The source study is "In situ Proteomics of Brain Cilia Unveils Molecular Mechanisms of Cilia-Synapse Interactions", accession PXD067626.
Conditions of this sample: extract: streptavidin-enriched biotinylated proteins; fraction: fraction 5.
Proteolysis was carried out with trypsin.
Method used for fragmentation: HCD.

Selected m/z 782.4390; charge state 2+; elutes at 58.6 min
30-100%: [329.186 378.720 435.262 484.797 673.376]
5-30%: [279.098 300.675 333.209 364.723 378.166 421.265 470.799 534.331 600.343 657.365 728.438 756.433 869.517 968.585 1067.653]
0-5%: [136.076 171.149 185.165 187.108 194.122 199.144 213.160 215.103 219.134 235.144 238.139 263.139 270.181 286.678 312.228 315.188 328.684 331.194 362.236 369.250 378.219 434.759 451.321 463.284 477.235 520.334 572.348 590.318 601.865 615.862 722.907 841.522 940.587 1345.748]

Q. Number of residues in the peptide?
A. It contains 12 residues.

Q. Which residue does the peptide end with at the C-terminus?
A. That is threonine (T).

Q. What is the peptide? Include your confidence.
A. (tmtpro)-GTHGVIVVYDVT - secure

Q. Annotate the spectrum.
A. y2+ (219.13), b1+ (362.24), b2+ (463.28), b3+ (600.34), b4+ (657.37), b5+ (756.43), b6+ (869.52), b6++ (435.26), b7+ (968.59), b7++ (484.80), b8+ (1067.65), b8++ (534.33), b9++ (615.86), b10+ (1345.75), b10++ (673.38), b11++ (722.91), a3+ (572.35), a5+ (728.44), a6+ (841.52), a7+ (940.59), int(VV-CO) (171.15), int(VI-CO) (185.17), int(DV-CO) (187.11), int(VV) (199.14), int(VI) (213.16), int(DV) (215.10), int(VY-CO) (235.14), int(VY) (263.14), int(GVI) (270.18), int(YD) (279.10), int(VIV) (312.23), int(GVIV) (369.25), int(VYD) (378.17), int(VVYD) (477.24), immonium Y (136.08)